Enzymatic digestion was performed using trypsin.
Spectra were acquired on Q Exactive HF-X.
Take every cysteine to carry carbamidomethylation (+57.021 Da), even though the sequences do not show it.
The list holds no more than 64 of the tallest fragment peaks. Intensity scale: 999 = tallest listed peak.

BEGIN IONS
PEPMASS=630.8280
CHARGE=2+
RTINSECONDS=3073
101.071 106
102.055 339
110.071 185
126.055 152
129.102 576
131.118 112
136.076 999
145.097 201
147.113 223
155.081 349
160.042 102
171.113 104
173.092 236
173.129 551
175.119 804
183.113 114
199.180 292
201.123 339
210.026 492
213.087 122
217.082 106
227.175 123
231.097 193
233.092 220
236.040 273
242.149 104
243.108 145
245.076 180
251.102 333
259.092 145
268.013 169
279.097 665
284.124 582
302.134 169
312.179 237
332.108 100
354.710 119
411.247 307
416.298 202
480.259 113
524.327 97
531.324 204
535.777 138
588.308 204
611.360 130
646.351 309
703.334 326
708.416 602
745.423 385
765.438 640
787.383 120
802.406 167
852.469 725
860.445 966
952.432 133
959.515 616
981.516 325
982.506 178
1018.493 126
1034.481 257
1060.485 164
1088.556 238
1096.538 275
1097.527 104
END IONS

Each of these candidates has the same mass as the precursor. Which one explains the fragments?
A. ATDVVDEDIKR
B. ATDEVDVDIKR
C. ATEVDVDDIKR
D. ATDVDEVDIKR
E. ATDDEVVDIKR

Answer: C
Looking at matched b and y ions, we get 5 for A, 6 for B, 11 for C, 5 for D and 5 for E.

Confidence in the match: 99%
Assignments:
  102.055 E immonium
  145.097 a2
  155.081 b2-H2O
  173.092 b2
  175.119 y1
  284.124 b3-H2O
  302.134 b3
  416.298 y3
  480.259 y8++
  531.324 y4
  535.777 y9-H2O++
  646.351 y5
  745.423 y6
  860.445 y7
  959.515 y8
  1088.556 y9